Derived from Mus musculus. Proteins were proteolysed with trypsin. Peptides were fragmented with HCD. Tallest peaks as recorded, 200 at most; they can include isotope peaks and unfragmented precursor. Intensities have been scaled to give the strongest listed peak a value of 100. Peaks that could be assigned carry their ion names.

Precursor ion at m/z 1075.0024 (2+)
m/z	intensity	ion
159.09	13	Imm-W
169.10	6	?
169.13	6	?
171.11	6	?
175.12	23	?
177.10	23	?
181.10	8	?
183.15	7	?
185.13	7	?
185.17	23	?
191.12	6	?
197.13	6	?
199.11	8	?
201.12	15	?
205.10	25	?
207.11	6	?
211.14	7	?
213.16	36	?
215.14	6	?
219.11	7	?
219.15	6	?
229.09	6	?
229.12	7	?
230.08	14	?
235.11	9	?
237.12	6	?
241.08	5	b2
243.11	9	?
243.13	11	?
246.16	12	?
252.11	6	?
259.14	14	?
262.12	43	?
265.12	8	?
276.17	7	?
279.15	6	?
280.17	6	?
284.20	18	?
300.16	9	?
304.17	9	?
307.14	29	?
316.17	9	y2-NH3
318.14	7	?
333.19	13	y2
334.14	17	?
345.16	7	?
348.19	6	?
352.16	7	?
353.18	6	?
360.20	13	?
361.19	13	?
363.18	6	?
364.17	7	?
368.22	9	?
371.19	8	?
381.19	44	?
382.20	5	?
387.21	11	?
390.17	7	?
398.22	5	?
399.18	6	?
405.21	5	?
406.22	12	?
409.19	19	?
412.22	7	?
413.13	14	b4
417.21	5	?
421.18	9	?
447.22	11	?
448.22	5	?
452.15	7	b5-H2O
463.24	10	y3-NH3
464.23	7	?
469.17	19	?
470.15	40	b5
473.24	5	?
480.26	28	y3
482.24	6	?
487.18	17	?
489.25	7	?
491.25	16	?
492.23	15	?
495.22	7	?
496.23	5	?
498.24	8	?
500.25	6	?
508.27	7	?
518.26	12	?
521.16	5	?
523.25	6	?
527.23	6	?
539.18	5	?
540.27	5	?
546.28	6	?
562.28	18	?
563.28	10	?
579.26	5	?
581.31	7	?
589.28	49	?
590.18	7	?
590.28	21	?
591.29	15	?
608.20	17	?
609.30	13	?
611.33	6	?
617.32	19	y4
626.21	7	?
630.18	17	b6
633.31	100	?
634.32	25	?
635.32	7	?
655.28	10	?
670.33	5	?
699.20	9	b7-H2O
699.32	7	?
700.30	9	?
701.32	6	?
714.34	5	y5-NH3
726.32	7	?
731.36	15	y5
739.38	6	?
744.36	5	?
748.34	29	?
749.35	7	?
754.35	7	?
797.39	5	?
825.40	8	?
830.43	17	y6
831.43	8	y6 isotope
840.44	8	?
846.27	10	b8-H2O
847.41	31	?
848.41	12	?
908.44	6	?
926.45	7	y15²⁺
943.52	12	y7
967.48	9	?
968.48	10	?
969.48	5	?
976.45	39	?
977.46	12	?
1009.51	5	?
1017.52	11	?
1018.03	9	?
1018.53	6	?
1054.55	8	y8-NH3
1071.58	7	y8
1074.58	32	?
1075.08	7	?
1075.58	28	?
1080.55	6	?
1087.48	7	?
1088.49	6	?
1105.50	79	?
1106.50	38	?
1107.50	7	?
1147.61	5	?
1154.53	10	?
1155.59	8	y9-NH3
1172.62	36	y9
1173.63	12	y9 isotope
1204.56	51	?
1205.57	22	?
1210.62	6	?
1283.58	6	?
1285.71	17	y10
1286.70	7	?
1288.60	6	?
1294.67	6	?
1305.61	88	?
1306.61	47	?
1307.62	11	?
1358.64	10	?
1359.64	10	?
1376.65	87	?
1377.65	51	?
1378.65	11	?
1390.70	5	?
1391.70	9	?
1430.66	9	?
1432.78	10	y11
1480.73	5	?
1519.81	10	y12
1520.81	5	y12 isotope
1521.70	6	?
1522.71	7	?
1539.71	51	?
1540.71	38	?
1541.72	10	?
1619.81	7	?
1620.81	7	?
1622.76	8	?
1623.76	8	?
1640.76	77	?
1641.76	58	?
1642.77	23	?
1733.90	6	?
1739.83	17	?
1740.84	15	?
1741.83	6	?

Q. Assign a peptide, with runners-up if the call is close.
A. (pyro)-QEGDGC(cam)SFITQLVNHFWK (strong)
Likely interfering peptide: GFGFVTYATVEEVDAAMNAR [z=2] - 175.12 y1, 205.10 b2, 246.16 y2, 262.12 b3, 360.20 y3, 409.19 b4, 562.28 y5, 609.30 b6, 633.31 y6, 748.34 y7, 847.41 y8, 976.45 y9, 1105.50 y10, 1204.56 y11, 1305.61 y12, 1376.65 y13, 1539.71 y14, 1640.76 y15, 1739.83 y16